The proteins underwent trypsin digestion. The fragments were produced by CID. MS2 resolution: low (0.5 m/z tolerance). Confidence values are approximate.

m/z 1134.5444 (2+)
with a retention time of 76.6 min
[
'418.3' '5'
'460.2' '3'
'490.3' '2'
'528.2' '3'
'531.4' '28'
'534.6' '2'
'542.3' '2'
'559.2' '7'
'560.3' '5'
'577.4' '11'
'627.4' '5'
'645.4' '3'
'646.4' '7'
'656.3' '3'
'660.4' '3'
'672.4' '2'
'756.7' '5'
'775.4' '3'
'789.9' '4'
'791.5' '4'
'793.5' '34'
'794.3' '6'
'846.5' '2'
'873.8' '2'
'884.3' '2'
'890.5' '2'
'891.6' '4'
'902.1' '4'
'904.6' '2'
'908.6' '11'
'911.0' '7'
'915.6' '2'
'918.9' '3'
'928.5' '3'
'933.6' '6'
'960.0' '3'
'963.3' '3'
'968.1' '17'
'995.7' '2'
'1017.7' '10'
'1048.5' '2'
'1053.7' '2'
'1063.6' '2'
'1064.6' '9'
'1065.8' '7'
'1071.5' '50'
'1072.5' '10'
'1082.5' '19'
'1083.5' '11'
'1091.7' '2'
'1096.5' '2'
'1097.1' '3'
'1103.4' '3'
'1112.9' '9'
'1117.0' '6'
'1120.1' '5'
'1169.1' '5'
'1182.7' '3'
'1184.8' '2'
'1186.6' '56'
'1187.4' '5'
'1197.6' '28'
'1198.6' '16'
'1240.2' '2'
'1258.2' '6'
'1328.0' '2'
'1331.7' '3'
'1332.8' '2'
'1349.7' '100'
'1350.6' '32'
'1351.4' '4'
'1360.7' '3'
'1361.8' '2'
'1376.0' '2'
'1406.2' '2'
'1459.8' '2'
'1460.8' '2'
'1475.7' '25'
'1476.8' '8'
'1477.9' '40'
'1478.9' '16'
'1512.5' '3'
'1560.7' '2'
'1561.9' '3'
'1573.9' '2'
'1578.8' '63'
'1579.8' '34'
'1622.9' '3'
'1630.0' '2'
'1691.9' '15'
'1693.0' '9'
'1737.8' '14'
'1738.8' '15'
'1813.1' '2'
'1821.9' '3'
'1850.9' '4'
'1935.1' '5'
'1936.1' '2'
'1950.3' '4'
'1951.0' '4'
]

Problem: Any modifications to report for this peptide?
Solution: No, none.

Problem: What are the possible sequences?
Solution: SFVNEITKYDYDFDLVSGR
Confidence: 0.99

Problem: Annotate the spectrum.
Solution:
- 418.3: y4+
- 531.4: y5+
- 646.4: y6+
- 793.5: y7+
- 908.6: y8+
- 1071.5: y9+
- 1186.6: y10+
- 1349.7: y11+
- 1477.9: y12+
- 1578.8: y13+
- 789.9: y13++
- 1691.9: y14+
- 846.5: y14++
- 911.0: y15++
- 1935.1: y16+
- 968.1: y16++
- 1017.7: y17++
- 577.4: b5+
- 791.5: b7+
- 1082.5: b9+
- 1197.6: b10+
- 1360.7: b11+
- 1475.7: b12+
- 1622.9: b13+
- 1737.8: b14+
- 1850.9: b15+
- 890.5: y8-H2O+
- 1331.7: y11-H2O+
- 1459.8: y12-H2O+
- 1560.7: y13-H2O+
- 1561.9: y13-NH3+
- 672.4: b6-H2O+
- 1064.6: b9-H2O+
- 891.6: a8+
- 794.3: y7+ 13C
- 1072.5: y9+ 13C
- 1083.5: b9+ 13C
- 1187.4: y10+ 13C
- 1198.6: b10+ 13C
- 1332.8: y11-H2O+ 13C
- 1350.6: y11+ 13C
- 1361.8: b11+ 13C
- 1476.8: b12+ 13C
- 1478.9: y12+ 13C
- 1579.8: y13+ 13C
- 1693.0: y14+ 13C
- 1738.8: b14+ 13C
- 1936.1: y16+ 13C